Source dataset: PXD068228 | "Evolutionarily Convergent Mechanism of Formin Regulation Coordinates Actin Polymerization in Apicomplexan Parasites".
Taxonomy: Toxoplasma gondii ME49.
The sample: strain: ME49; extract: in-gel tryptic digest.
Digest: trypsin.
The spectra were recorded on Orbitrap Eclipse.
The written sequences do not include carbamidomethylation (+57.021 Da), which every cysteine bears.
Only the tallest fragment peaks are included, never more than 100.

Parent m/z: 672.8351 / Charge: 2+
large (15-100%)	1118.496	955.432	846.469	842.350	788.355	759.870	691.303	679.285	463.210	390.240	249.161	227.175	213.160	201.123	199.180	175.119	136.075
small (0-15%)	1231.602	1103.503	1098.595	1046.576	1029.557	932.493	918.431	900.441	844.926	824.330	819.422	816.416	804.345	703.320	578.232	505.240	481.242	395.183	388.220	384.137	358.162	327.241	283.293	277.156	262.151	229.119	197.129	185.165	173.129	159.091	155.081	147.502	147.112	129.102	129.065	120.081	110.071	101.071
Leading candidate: ILYIYTDGACR
Chance of being right: 0.99
Modified residues: only the fixed ones
Formula: C60H93N15O18S
Error: +0.9 ppm
Bonds covered: 7 of 10
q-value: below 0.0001
Protein: ribonuclease H (TGME49_220450, S8GRD1)
Location: 357-367
Species: Toxoplasma gondii
Measured neutral mass: 1343.656 Da
Order not shown by the fragments: G8-C10
Peak assignments: [(101.071, "GA-CO internal"), (129.065, "GA internal"), (136.075, "immonium Y"), (175.119, "y1"), (199.180, "a2"), (227.175, "b2"), (249.161, "LY-CO internal"), (277.156, "LY internal"), (390.240, "b3"), (463.210, "y4"), (578.232, "y5"), (679.285, "y6"), (824.330, "y7-H2O"), (842.350, "y7"), (955.432, "y8"), (1118.496, "y9")]